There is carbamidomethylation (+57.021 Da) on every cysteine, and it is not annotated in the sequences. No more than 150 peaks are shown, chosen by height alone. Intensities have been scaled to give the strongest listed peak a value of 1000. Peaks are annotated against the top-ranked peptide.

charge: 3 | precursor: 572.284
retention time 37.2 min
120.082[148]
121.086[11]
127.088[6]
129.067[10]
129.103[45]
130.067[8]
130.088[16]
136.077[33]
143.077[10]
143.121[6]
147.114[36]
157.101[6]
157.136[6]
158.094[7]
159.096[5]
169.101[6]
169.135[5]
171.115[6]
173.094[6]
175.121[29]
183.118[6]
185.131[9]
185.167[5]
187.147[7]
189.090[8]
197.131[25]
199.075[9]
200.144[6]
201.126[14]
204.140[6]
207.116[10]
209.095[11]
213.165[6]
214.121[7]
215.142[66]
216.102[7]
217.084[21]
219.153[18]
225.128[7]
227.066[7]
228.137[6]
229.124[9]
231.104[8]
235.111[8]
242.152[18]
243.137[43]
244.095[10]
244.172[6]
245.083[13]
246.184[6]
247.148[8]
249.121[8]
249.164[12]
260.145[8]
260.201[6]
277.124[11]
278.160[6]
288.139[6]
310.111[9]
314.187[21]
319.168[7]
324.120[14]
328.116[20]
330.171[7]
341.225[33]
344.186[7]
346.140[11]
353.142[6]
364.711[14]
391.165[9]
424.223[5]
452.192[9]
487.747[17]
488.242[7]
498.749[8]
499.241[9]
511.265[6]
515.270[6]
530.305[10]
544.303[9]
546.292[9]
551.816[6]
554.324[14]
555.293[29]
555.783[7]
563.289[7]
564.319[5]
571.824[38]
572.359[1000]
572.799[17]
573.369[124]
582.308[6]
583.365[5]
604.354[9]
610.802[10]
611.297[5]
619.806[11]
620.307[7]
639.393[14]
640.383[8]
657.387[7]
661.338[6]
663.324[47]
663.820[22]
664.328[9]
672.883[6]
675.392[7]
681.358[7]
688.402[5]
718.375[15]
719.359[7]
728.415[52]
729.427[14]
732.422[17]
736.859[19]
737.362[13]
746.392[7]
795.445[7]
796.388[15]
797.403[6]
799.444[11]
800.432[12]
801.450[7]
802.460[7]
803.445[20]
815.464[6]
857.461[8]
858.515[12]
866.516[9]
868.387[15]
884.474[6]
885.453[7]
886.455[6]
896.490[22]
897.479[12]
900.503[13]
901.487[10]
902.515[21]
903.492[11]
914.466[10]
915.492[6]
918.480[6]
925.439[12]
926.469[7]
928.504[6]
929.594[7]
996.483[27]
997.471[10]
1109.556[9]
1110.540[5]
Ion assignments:
- immonium F, 120.082
- immonium F M+1, 121.086
- y1-H2O, 129.103
- y1-NH3, 130.088
- immonium Y, 136.077
- y1, 147.114
- a2, 215.142
- b2-H2O, 225.128
- b2, 243.137
- SEL internal, 330.171
- y3, 424.223
- y8²⁺, 498.749
- y10-H2O²⁺, 610.802
- y10²⁺, 619.806
- y10²⁺ M+1, 620.307
- y11²⁺, 663.324
- y11²⁺ M+1, 663.820
- y5, 681.358
- y12²⁺, 736.859
- y12²⁺ M+1, 737.362
- y6, 796.388
- y7, 925.439
- y8, 996.483
- y9, 1109.556
Putative IDs:
1. ELFSELAEDKENYK: 99%
Theoretical neutral mass: 1713.8097 Da
Cleavages seen: 10 of 13
Protein match: Heat shock protein HSP 90-beta (HSP90AB1, P08238)
Location: 414-427
Taxon: Homo sapiens
Precursor neutral mass: 1713.830 Da
Specificity: one end was not made by the enzyme
Order not fixed by the main ion series: E1-L2, K10-E11, N12-Y13

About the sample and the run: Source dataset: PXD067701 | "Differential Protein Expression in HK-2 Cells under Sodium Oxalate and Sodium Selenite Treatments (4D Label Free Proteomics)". Material from Homo sapiens was analysed. Conditions of this sample: strain: HK-2; material: cells. Digestion: trypsin. Fragmentation: HCD; instrument: Q Exactive.